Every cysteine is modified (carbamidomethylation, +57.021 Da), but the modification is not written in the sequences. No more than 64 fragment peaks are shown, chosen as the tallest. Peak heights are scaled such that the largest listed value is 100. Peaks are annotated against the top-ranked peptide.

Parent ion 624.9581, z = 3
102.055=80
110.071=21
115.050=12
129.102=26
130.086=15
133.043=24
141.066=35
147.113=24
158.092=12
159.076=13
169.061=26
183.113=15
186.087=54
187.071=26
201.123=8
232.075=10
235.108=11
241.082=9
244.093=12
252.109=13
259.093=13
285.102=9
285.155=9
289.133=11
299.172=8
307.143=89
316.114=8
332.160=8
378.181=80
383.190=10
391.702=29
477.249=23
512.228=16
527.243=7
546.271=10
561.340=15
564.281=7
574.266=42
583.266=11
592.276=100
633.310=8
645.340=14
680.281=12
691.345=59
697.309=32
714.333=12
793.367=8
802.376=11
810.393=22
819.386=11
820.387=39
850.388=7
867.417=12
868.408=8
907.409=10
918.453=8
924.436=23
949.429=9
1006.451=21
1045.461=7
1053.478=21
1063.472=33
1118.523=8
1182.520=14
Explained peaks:
  147.113 y1 +K
  307.143 y2 +C
  378.181 y3 +A
  477.249 y4 +V
  592.276 y5 +S[Formyl]
  691.345 y6 +V
  820.387 y7 +E
  949.429 y8 +E
  1006.451 y9 +G
  1063.472 y10 +G
  714.333 y13^2+ +HNL
  186.087 b2 +AN
  299.172 b3 +L
  583.266 b5 +M[Oxidation]H
  697.309 b6 +N
  810.393 b7 +L
  867.417 b8 +G
  924.436 b9 +G
  1053.478 b10 +E
  527.243 b10^2+
  1182.520 b11 +E
  129.102 y1-18
  130.086 y1-17
  289.133 y2-18
  574.266 y5-18
  802.376 y7-18
  1045.461 y10-18
  169.061 b2-17
  633.310 b6-64
  680.281 b6-17
  793.367 b7-17
  850.388 b8-17
  907.409 b9-17
  1118.523 b11-64
  158.092 a2
  115.050 internal GG
  159.076 internal GE-28
  187.071 internal GE
  232.075 internal AC
  241.082 internal EE-18
  244.093 internal GGE
  252.109 internal HN
  259.093 internal EE
  285.102 internal M[Oxidation]H
  285.155 internal NLG
  316.114 internal GEE
  512.228 internal NLM[Oxidation]H
  102.055 immonium E
  110.071 immonium H
  133.043 immonium C(cam)
Best candidate: ANLM[Oxidation]HNLGGEEVS[Formyl]VACK (0.90)
Formula: C76H125N23O28S2
Theoretical neutral mass: 1871.8506 Da
Error: +1.0 ppm
Intensity explained: 86%
Protein: Alpha-2-HS-glycoprotein (Ahsg, P29699)
Residues: 232-248
Observed mass: 1871.852 Da
Residues the ladder does not order: A1-N2

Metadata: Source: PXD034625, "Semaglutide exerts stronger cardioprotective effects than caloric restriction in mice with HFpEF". The sample was prepared from Mus musculus. Sample details: material: blood plasma. The peptides result from digestion with trypsin. These are HCD spectra.